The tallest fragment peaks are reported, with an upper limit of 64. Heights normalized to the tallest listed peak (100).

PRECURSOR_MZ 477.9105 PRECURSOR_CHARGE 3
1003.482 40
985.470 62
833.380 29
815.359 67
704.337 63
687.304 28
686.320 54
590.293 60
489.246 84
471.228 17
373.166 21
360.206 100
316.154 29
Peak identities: 360.206 is y3, 489.246 is y4, 815.359 is y7-H2O, 704.337 is y6, 985.470 is y9-H2O, 590.293 is y5, 686.320 is y6-H2O, 1003.482 is y9, 316.154 is b3, 833.380 is y7, 687.304 is y6-NH3, 471.228 is y4-H2O
Interpretation: LDSIGLENTEANR [0.99]
Formula: C58H98N18O24
Intensity explained: 97%
Cleavages seen: 7 of 12
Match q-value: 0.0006
Measured neutral mass: 1430.710 Da
Residues the ladder does not order: L1-S3, G5-L6, A11-R13

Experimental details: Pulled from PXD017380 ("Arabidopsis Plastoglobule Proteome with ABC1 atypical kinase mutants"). The sample derives from Arabidopsis thaliana. Recorded for this sample: strain: Col-0; time: 2.5 weeks growth; medium: soil, 16 hour photoperiod. The sample was digested using trypsin. Measurements were performed with Q Exactive as the instrument.